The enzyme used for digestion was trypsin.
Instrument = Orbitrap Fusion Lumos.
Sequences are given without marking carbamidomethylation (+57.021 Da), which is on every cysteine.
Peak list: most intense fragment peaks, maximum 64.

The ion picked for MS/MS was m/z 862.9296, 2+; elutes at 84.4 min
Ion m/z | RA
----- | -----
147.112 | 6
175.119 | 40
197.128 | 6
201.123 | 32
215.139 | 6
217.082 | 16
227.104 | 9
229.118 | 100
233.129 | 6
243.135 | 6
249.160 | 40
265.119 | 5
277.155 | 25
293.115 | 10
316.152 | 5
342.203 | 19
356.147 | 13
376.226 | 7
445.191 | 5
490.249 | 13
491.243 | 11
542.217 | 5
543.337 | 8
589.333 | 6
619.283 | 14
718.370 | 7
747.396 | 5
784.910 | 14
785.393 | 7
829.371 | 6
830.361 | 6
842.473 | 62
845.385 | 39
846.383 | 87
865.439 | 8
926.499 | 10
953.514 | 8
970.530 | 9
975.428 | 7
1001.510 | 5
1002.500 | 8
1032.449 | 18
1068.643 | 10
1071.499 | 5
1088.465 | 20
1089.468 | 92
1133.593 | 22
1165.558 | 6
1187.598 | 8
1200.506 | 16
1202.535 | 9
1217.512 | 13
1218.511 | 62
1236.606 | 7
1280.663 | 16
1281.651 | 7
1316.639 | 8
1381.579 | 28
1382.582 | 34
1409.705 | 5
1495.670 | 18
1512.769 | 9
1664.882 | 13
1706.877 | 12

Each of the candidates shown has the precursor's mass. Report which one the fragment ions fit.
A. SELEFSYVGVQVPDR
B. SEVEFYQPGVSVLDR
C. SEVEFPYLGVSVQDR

B

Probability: 99%
Assignments: 175.12 -> y1; 217.08 -> b2; 316.15 -> b3; 445.19 -> b4; 589.33 -> y5; 842.47 -> y8; 953.51 -> y9-NH3; 970.53 -> y9; 1133.59 -> y10; 1280.66 -> y11; 1409.71 -> y12
Probably co-isolated: VELYEGGEPEEWER (2+), giving 229.12 -> b2; 342.20 -> b3; 619.28 -> y4; 845.39 -> y6; 1088.47 -> y9; 1217.51 -> y10